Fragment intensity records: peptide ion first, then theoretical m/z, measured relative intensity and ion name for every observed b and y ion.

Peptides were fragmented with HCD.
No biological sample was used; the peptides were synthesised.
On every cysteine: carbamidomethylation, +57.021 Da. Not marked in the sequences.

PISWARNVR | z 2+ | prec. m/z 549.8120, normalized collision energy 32
175.1190 100 y1
211.1441 50 b2
274.1874 8 y2
298.1761 28 b3
388.2303 12 y3
401.2275 9 y6++
413.2219 4 b7++
444.7436 32 y7++
484.2554 5 b4
501.2856 19 y8++
544.3314 3 y4
615.3685 5 y5
711.3937 9 b6
801.4478 6 y6
825.4366 16 b7
888.4799 20 y7
924.5050 27 b8
1001.5639 6 y8

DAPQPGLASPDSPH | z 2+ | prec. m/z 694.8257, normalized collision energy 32
156.0768 10 y1
187.0713 2 b2
253.1295 17 y2
284.1241 5 b3
340.1616 9 y3
412.1827 6 b4
440.7116 1 y9++
455.1885 1 y4
489.2380 22 y10++
509.2354 1 b5
552.2413 31 y5
566.2569 1 b6
601.7936 10 y12++
637.3122 1 y13++
639.2733 17 y6
679.3409 1 b7
710.3104 15 y7
750.3781 1 b8
823.3945 4 y8
837.4101 1 b9
880.4159 8 y9
977.4687 100 y10
1105.5272 1 y11
1202.5801 1 y12

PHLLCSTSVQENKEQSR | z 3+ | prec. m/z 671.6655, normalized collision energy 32
175.1190 7 y1
235.1190 100 b2
348.2030 16 b3
381.1987 7 y6++
390.2096 7 y3
519.2521 22 y4
647.3471 10 y5
696.8393 9 y12++
761.3900 12 y6
776.8546 36 y13++
833.3967 57 y14++
889.9387 67 y15++
890.4326 88 y7
896.4294 9 b8
1018.4912 23 y8

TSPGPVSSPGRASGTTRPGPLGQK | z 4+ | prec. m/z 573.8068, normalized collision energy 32
147.1128 9 y1
189.0870 17 b2
332.1928 2 y3
343.1612 2 b4
527.2936 96 y16+++
556.3043 11 y17+++
556.3146 11 y11++
565.2921 3 b18+++
585.3150 39 y18+++
618.3378 15 y19+++
650.6887 76 y20+++
654.3448 3 b21+++
669.6959 100 y21+++
696.4039 6 y7
702.0468 57 y22+++
790.4368 7 y16++
833.9528 4 y17++
877.4688 24 y18++
927.0031 6 y19++
975.5294 6 y20++
1004.0402 9 y21++

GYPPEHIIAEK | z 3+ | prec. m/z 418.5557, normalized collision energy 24
147.1128 11 y1
221.0921 7 b2
276.1554 2 y2
318.1448 5 b3
341.1532 20 b6++
347.1925 7 y3
355.7134 4 y6++
397.6952 13 b7++
454.2372 8 b8++
460.2766 20 y4
468.7611 43 y8++
489.7558 7 b9++
517.2875 100 y9++
544.2402 6 b5
554.2771 11 b10++
573.3607 10 y5
681.2991 7 b6
710.4196 3 y6
936.5149 8 y8

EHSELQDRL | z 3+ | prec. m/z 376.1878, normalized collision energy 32
132.1019 28 y1
267.1088 46 b2
288.2030 33 y2
354.1408 26 b3
403.2299 52 y3
483.1834 21 b4
531.2885 100 y4
596.2675 5 b5

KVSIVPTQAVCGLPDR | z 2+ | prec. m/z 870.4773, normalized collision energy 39
175.1190 35 y1
228.1707 10 b2
315.2027 5 b3
387.1987 14 y3
428.2867 6 b4
500.2827 3 y4
527.3552 3 b5
557.3042 6 y5
717.3348 8 y6
816.4033 5 y7
887.4404 6 y8
1015.4990 6 y9
1116.5466 10 y10
1213.5994 100 y11
1312.6678 17 y12
1425.7518 3 y13
1512.7839 12 y14
1611.8523 3 y15

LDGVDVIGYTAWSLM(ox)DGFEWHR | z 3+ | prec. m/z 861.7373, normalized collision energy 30
175.1190 83 y1
229.1183 84 b2
286.1397 100 b3
385.2082 21 b4
498.2572 30 y3
500.2351 23 b5
627.2997 19 y4
740.3273 22 y11++
831.3896 77 y6
936.4121 39 y15++
946.4166 31 y7
992.9542 60 y16++
1093.4520 27 y8
1293.5681 71 y10

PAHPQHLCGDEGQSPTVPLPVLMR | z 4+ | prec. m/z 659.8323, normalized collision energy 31
169.0972 6 b2
175.1190 10 y1
306.1561 11 b3
306.1594 11 y2
308.1860 17 y5++
391.2088 2 b7++
413.2544 15 y7++
419.2435 4 y3
462.7886 2 y8++
476.5422 2 b13+++
499.7349 2 b9++
505.5529 4 b14+++
518.3119 2 y4
531.2674 3 b5
557.2484 5 b10++
561.8388 2 y10++
571.5864 3 b16+++
615.3647 58 y5
621.7697 7 b11++
650.2804 12 b12++
668.3263 6 b6
714.3097 40 b13++
728.4487 5 y6
757.8257 41 b14++
762.4161 3 y14++
781.4104 5 b7
819.9296 3 y15++
825.5015 100 y7
856.8759 10 b16++
906.4101 4 b17++
924.5699 5 y8
941.4410 3 b8
1025.6176 4 y9
1122.6704 3 y10
1427.6121 2 b13
1514.6440 2 b14

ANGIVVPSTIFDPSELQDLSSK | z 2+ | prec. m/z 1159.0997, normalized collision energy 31
147.1128 3 y1
186.0873 9 b2
234.1448 4 y2
243.1088 45 b3
321.1768 9 y3
356.1928 40 b4
434.2609 7 y4
455.2613 50 b5
549.2878 10 y5
554.3297 14 b6
651.3824 1 b7
677.3464 10 y6
790.4305 14 y7
839.4622 1 b9
882.4385 9 y16++
919.4731 5 y8
931.9727 5 y17++
952.5462 1 b10
1006.5051 4 y9
1103.5579 100 y10
1218.5848 15 y11
1365.6532 19 y12
1478.7373 7 y13
1579.7850 3 y14
1666.8170 3 y15
1763.8698 57 y16
1862.9382 5 y17
1962.0066 2 y18

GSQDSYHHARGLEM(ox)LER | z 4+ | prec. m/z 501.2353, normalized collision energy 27
145.0608 26 b2
175.1190 14 y1
304.1616 5 y2
388.1539 1 b7++
409.8803 13 y10+++
417.2456 4 y3
432.2182 2 y7++
455.5666 11 y11+++
509.9210 8 y12+++
510.2688 9 y8++
538.9317 29 y13+++
545.7873 14 y9++
564.2810 4 y4
577.2740 100 y14+++
619.9602 33 y15+++
682.8463 18 y11++
793.3442 3 b14++
807.8939 5 y13++
865.4073 3 y14++